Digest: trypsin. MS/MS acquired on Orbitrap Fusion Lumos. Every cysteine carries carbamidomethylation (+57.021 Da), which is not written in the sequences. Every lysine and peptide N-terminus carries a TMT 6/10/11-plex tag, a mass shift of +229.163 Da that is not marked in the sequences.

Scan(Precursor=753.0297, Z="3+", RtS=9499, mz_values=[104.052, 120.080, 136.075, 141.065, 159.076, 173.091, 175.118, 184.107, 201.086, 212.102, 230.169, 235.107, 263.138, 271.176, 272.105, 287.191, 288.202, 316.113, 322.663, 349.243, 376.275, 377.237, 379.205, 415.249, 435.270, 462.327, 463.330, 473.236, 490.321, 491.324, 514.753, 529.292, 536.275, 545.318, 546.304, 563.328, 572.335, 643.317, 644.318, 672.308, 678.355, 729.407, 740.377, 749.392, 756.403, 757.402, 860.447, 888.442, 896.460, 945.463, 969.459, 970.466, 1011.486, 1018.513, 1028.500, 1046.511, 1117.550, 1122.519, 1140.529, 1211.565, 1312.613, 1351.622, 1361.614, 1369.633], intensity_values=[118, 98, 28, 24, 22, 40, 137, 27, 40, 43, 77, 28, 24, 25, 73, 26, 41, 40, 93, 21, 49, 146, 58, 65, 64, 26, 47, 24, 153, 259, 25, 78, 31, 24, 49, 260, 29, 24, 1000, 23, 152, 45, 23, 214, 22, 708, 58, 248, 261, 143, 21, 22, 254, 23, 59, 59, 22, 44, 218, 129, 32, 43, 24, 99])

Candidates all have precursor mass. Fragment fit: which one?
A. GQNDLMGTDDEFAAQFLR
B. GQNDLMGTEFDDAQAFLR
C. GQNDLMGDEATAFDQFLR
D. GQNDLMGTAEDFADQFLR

Candidate D. Matched b and y ions: 15 for A, 14 for B, 16 for C and 22 for D.

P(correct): 0.99
What each peak is:
  644.318 b4
  757.402 b5
  896.460 y7
  563.328 y4
  1011.486 y8
  888.442 b6
  1140.529 y9
  749.392 y6
  678.355 y5
  945.463 b7
  175.118 y1
  1211.565 y10
  104.052 imm(M)
  1369.633 y12
  120.080 imm(F)
  529.292 b3
  230.169 whole tag
  415.249 b2
  435.270 y3
  1028.500 b8-18
  1046.511 b8
  860.447 a6
  546.304 y4-17
  729.407 a5
  1122.519 y9-18
  1351.622 y12-18
  288.202 y2
  173.091 int. TA
  316.113 int. AED
  201.086 int. AE
  1312.613 y11
  287.191 b1
  271.176 y2-17
  545.318 y4-18
  141.065 int. GT-18
  1361.614 b11
  1018.513 a8
  740.377 b5-17
  159.076 int. GT
  1117.550 b9